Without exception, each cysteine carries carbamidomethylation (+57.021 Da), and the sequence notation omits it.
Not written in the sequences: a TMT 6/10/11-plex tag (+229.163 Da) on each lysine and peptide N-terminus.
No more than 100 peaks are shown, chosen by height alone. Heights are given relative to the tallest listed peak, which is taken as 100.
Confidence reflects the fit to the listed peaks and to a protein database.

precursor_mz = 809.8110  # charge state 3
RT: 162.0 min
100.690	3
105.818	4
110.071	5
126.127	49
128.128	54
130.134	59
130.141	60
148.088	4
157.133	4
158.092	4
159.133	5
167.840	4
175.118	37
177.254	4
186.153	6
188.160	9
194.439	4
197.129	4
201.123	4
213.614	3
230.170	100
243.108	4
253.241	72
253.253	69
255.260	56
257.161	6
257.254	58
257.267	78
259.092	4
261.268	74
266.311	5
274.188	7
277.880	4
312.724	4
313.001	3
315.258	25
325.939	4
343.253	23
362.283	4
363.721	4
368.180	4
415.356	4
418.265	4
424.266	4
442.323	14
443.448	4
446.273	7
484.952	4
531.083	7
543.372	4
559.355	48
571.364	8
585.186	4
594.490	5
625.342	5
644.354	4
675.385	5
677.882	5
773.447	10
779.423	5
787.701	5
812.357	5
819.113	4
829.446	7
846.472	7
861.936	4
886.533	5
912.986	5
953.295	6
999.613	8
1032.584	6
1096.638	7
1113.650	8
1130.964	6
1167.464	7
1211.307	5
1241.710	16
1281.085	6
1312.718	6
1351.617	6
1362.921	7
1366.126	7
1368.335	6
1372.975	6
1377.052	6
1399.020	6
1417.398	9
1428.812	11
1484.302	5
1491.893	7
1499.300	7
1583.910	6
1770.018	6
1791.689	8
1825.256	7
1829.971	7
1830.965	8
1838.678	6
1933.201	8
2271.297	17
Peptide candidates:
1. IVEEEKQNLLVDLTAVR	secure
Monoisotopic mass: 2426.4150 Da; Explained intensity: 42%; Backbone bonds with an ion: 13 of 16; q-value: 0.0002; Species: Mytilus galloprovincialis
Identified fragments: cleaved tag (230.170); tag reporter (130.141); tag reporter (130.134); tag reporter (128.128); tag reporter (126.127); y5 (559.355); y1 (175.118); a1 (315.258); b1 (343.253); y11 (1241.710); b2 (442.323); b8 (1428.812); y7 (773.447); y9 (999.613); b3 (571.364); y10 (1113.650); y4 (446.273); y10-NH3 (1096.638); y2 (274.188); b5 (829.446); y2-NH3 (257.161); y8 (886.533); a3 (543.372); y1-NH3 (158.092)

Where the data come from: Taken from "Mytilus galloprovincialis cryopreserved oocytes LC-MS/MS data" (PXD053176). The material is from Mytilus galloprovincialis. Recorded for this sample: material: oocytes; multiplexed conditions: seawater control, DMSO 1.5 M, ethylene glycol 1.5 M, each cryoprotectant with flash freezing or monitored slow freezing; fraction: 5. Digest: trypsin. Recorded on LTQ Orbitrap Elite.